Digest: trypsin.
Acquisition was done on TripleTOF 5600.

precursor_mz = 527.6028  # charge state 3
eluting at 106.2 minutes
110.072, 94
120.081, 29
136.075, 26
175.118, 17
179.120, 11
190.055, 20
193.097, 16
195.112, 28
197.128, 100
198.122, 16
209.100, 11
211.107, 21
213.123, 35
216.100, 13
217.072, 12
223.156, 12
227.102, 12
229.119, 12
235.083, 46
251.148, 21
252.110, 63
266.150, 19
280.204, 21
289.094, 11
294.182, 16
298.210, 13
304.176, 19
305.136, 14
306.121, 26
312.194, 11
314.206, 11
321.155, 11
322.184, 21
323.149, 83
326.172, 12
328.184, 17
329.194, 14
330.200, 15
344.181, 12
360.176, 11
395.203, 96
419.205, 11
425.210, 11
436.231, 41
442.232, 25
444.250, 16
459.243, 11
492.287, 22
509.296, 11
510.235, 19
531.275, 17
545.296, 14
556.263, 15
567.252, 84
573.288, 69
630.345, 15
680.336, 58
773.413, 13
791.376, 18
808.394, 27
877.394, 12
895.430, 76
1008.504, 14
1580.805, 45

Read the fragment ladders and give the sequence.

The precursor sits at m/z 527.6028 with charge 3+, so the neutral mass is 1579.787 Da.

y series, C-terminal end first, starting from the mass of water plus a proton (19.018):
y1 175.118: +156.100 = R
y3 395.203: +220.085 = a gap that may be G + Y (this step gives no order)
y4 510.235: +115.032 = D
y5 567.252: +57.017 = G
y6 680.336: +113.084 = L/I
y7 808.394: +128.058 = Q
y8 895.430: +87.036 = S
y9 1008.504: +113.074 = L/I
The gap from the last y ion to the whole peptide (MH+) is 572.29, which corresponds to an open gap

In the b series, reading runs from the N-terminus and begins at a proton (1.007):
b2 252.110: +251.103 = a gap that may be H + N (this step gives no order)
b3 323.149: +71.039 = A
b4 436.231: +113.082 = L/I
b5 573.288: +137.057 = H
b7 773.413: +200.125 = a gap that may be L/I + S, or T + V (this step gives no order)

So far the sequence reads [251.103]ALHLSQLGD[220.085]R, with masses in place of the unread parts. I and L are not distinguished.

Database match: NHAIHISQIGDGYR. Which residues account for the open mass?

Gap 251.103 -> NH (251.102)
Gap 220.085 -> GY (220.085)
The peptide's calculated mass is 1579.786 Da.

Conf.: 0.99
Matched peaks: imm H 110.072; imm Y 136.075; y1 175.118; int SQ 216.100; int IH-CO 223.156; b2-NH3 235.083; int IH 251.148; b2 252.110; b3-H2O 305.136; b3-NH3 306.121; y2-NH3 321.155; b3 323.149; y3 395.203; b4-NH3 419.205; b4 436.231; b8-H2O²⁺ 442.232; int HAIH 459.243; y4 510.235; a5 545.296; b5-NH3 556.263; y5 567.252; b5 573.288; y6 680.336; b7 773.413; y7-NH3 791.376; y7 808.394; y8 895.430; y9 1008.504